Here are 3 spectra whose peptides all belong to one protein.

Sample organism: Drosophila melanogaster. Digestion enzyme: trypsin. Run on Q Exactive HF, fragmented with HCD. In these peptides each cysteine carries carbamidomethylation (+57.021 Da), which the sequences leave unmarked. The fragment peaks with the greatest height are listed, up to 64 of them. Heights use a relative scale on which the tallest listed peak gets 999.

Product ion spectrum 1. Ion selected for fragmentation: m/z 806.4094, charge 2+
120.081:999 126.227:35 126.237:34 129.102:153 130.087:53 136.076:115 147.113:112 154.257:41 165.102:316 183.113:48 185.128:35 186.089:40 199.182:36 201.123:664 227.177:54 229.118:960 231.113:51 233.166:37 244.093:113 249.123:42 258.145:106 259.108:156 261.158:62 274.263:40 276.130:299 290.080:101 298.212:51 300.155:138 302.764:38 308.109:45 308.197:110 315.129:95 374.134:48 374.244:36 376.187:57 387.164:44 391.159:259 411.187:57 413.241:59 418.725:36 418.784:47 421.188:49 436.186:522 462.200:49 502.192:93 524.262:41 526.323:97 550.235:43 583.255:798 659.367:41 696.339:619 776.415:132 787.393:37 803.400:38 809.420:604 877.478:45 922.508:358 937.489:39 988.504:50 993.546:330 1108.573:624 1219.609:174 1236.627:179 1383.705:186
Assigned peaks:
mz,ion
147.113,y1
436.186,y3
583.255,y4
696.339,y5
809.420,y6
922.508,y7
993.546,y8
1108.573,y9
1236.627,y10
1383.705,y11
229.118,b2
376.187,b3
803.400,b7
129.102,y1-H2O
130.087,y1-NH3
258.145,y2-H2O
1219.609,y10-NH3
201.123,a2
185.128,internal-AL
199.182,internal-LL-CO
227.177,internal-LL
233.166,internal-LF-CO
244.093,internal-QD
261.158,internal-LF
290.080,internal-CE
298.212,internal-ALL
300.155,internal-DAL
308.109,internal-FC
315.129,internal-QDA
374.244,internal-LLF
391.159,internal-FQD
413.241,internal-DALL
421.188,internal-LFC
462.200,internal-FQDA
550.235,internal-LFCE
120.081,imm F
Match: VEFQDALLLFCEK, 99%

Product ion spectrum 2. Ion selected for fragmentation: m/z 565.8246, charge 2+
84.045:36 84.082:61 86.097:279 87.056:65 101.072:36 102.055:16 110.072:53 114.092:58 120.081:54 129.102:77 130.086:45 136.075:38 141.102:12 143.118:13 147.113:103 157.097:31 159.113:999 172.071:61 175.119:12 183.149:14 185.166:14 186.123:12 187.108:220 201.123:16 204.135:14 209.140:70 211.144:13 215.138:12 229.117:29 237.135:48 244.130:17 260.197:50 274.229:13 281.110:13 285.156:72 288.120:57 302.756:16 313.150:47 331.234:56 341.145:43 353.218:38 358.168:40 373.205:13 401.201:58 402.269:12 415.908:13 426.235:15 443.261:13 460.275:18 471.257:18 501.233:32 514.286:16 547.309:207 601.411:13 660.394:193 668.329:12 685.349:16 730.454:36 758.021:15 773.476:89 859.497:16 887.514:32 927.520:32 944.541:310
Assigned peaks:
mz,ion
147.113,y1
260.197,y2
331.234,y3
460.275,y4
547.309,y5
660.394,y6
773.476,y7
887.514,y8
944.541,y9
187.108,b2
244.130,b3
358.168,b4
471.257,b5
129.102,y1-H2O
130.086,y1-NH3
927.520,y9-NH3
341.145,b4-NH3
159.113,a2
443.261,a5
157.097,internal-VG
172.071,internal-GN
201.123,internal-IS
285.156,internal-GNL
288.120,internal-SEA
401.201,internal-ISEA
84.045,imm E-H2O
84.082,imm K-NH3
86.097,imm L/I
87.056,imm N
102.055,imm E
Match: SVGNLISEAIK, 99%

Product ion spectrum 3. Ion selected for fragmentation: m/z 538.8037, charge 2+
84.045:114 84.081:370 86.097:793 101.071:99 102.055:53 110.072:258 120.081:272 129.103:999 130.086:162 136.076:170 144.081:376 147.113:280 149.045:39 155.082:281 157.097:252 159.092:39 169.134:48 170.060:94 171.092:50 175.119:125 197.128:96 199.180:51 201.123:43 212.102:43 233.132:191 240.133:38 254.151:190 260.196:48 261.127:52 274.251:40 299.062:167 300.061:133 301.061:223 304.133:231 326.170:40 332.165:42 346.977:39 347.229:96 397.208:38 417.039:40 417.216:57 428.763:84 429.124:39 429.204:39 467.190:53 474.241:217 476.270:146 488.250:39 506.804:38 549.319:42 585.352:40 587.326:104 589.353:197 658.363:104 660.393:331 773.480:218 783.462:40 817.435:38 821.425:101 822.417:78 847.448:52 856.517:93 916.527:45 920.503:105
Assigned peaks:
mz,ion
147.113,y1
347.229,y3
476.270,y4
589.353,y5
660.393,y6
773.480,y7
920.503,y8
157.097,b2
304.133,b3
417.216,b4
488.250,b5
130.086,y1-NH3
856.517,y8-CH4SO
240.133,b3-CH4SO
129.103,a2
506.804,prec-CH4SO²⁺
201.123,internal-TV
233.132,internal-M(ox)L-CO
261.127,internal-M(ox)L
332.165,internal-M(ox)LA
84.045,imm E-H2O
84.081,imm K-NH3
86.097,imm L/I
102.055,imm E
Match: GVM(ox)LAIETVK, 99%

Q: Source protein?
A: 60 kDa heat shock protein homolog 2, mitochondrial (Hsp60C, Q9VMN5).

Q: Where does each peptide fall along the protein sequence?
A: GVMLAIETVK (143-152), SVGNLISEAIK (181-191), VEFQDALLLFCEK (237-249).

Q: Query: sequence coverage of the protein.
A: Sequence coverage is 6% (34 of 576 residues).